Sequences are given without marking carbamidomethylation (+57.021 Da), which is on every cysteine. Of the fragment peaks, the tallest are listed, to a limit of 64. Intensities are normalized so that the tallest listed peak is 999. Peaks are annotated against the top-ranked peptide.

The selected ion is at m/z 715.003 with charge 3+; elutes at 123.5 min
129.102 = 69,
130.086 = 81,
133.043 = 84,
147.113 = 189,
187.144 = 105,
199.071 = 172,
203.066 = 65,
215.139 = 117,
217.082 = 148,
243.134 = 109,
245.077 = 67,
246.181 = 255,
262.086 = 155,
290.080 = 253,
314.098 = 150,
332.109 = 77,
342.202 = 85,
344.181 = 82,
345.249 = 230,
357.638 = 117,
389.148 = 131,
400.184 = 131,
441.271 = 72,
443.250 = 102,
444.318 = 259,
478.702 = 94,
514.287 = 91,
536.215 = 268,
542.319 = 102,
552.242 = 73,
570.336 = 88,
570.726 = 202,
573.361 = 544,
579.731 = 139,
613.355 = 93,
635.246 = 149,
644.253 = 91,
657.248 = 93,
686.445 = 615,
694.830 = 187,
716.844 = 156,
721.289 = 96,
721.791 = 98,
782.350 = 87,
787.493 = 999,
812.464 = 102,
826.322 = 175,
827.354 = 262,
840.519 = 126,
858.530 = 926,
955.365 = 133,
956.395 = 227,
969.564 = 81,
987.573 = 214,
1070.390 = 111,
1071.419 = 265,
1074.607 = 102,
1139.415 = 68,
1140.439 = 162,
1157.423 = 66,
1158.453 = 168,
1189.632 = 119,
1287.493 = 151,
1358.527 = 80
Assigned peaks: no assignments
Ranking: unknown

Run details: The sample material stems from Homo sapiens. Spatial proteomics of human lumbar intervertebral discs from a young and an aged cadaver, sampling 11 locations (outer and inner annulus fibrosus, nucleus pulposus and transition zone) across three disc levels to build a reference proteome and describe age-related changes. Conditions of this sample: material: intervertebral disc; extract: 4M guanidine hydrochloride extract, tryptic peptides; fraction: high pH reversed-phase fraction 2. Digestion enzyme: trypsin. Tandem mass spectra were obtained on Orbitrap Fusion Lumos by means of HCD fragmentation.